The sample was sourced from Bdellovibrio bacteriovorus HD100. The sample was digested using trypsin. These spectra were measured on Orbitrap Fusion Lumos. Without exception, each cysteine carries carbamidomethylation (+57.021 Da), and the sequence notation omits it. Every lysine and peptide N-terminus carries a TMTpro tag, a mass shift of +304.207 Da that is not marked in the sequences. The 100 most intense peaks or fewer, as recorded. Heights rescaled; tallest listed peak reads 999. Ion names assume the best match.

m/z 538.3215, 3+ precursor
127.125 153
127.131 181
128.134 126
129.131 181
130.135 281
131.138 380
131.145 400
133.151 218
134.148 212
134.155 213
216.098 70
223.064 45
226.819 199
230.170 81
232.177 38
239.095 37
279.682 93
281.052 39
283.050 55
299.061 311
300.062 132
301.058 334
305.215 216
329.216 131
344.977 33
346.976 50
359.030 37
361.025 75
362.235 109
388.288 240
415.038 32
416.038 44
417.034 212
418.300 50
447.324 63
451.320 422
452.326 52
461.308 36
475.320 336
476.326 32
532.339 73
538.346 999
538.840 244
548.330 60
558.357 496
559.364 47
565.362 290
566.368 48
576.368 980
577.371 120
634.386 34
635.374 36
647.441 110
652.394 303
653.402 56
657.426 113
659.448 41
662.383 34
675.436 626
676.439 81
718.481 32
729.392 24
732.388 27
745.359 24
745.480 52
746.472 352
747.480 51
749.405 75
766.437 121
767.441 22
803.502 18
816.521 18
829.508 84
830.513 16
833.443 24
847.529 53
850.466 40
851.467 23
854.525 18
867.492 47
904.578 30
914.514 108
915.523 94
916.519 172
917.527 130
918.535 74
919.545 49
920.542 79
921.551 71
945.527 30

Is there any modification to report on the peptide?
No reportable modification.

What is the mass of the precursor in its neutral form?
Evaluating 3 × (m/z − 1.00728) gives 1611.943 Da.

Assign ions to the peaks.
451.320 [y1 +K]; 565.362 [y2 +N]; 652.394 [y3 +S]; 766.437 [y4 +N]; 867.492 [y5 +T]; 362.235 [b1 +G]; 475.320 [b2 +I]; 576.368 [b3 +T]; 675.436 [b4 +V]; 746.472 [b5 +A]; 548.330 [y2-NH3]; 634.386 [y3-H2O]; 635.374 [y3-NH3]; 749.405 [y4-NH3]; 850.466 [y5-NH3]; 558.357 [b3-H2O]; 657.426 [b4-H2O]; 829.508 [b6-H2O]; 447.324 [a2]; 647.441 [a4]; 718.481 [a5]; 216.098 [TN internal]; 305.215 [tag ion]; 127.125 [reporter]; 127.131 [reporter]; 128.134 [reporter]; 129.131 [reporter]; 130.135 [reporter]; 131.138 [reporter]; 131.145 [reporter]; 133.151 [reporter]; 134.148 [reporter]; 134.155 [reporter]; 452.326 [y1 iso1]; 476.326 [b2 iso1]; 559.364 [b3-H2O iso1]; 566.368 [y2 iso1]; 577.371 [b3 iso1]; 653.402 [y3 iso1]; 676.439 [b4 iso1]; 747.480 [b5 iso1]; 767.441 [y4 iso1]; 830.513 [b6-H2O iso1]; 851.467 [y5-NH3 iso1]

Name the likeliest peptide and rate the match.
GITVATNSNK
Confidence: very strong, 99%

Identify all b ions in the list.
b1, b2, b3, b4 and b5.

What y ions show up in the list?
y1, y2, y3, y4 and y5.

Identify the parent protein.
Lipoprotein (Bd0735, Q6MPV5), residues 244 to 253.